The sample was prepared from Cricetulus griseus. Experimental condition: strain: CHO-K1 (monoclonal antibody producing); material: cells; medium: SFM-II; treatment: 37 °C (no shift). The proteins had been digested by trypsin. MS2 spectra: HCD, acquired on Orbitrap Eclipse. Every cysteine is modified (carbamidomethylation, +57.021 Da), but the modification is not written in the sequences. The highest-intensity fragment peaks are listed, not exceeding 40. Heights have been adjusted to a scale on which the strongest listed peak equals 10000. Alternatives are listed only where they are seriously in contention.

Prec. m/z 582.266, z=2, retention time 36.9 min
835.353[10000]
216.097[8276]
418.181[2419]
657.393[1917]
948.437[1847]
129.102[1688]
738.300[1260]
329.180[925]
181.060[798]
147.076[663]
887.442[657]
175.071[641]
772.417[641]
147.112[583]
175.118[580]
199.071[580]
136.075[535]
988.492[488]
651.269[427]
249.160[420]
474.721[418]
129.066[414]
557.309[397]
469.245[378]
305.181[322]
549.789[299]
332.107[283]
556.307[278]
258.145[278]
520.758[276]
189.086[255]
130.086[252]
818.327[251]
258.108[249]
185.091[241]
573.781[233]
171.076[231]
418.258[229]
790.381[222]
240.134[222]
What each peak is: 175.118 = y1+, 185.091 = internal PS, 199.071 = b2-NH3+, 216.097 = b2+, 329.180 = b3+, 418.181 = y7++, 474.721 = y8++, 651.269 = y5+, 738.300 = y6+, 818.327 = y7-NH3+, 835.353 = y7+, 948.437 = y8+
Call: SQLPSGCQMR
How sure: confident
Modified residues: only the fixed ones; Theoretical neutral mass: 1162.5223 Da; Share of listed intensity explained: 66%; Backbone bonds with an ion: 5 of 9